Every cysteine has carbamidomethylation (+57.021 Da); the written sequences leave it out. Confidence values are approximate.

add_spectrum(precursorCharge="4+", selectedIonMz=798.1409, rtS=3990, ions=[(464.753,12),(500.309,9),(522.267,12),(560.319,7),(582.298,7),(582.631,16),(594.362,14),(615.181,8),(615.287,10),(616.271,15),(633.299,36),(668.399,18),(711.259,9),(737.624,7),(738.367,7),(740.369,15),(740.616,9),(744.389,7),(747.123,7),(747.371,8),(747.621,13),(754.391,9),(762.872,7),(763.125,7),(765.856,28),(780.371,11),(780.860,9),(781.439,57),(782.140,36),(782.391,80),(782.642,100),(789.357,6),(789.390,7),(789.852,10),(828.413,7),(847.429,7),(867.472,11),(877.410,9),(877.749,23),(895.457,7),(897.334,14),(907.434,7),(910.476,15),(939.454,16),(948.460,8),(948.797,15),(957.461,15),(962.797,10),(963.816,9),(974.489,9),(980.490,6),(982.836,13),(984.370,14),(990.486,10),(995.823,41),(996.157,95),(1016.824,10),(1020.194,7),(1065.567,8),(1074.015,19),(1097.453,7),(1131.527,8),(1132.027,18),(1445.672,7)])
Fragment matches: 560.32 is y5; 464.75 is y8++; 522.27 is y9++; 582.30 is y15+++; 1445.67 is b13; 1074.02 is b19++; 1131.53 is b20++; 877.41 is b23+++; 962.80 is b26+++; 995.82 is b27+++; 754.39 is y7-H2O; 782.14 is precursor-CH4SO++++; 782.39 is precursor-CH4SO++++ 13C; 782.64 is precursor-CH4SO++++ 13C2; 877.75 is b23+++ 13C; 996.16 is b27+++ 13C; 1132.03 is b20++ 13C
Match: AACDQLRDSTLVDM(+15.99)GVRLEDRPDGKAVW
Confidence: 0.60
Lower-ranked matches: something unlisted (confidence 0.40)
Observed mass: 3188.534 Da

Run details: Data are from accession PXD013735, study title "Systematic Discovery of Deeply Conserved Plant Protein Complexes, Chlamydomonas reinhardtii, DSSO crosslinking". The sample was prepared from Chlamydomonas reinhardtii. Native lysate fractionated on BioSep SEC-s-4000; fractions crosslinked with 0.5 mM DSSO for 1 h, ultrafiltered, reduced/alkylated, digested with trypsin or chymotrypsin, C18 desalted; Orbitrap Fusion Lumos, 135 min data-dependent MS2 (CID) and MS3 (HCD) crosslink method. Sample details: run type: fraction series; strain: UTEX 90; material: whole-cell native extract; treatment: DSSO crosslinking (0.5 mM, 1 hour); extract: size exclusion chromatography fraction of native extract; fraction: SEC fraction 15. Proteolysis was carried out with chymotrypsin. Instrument = Orbitrap Fusion Lumos; fragmentation = CID.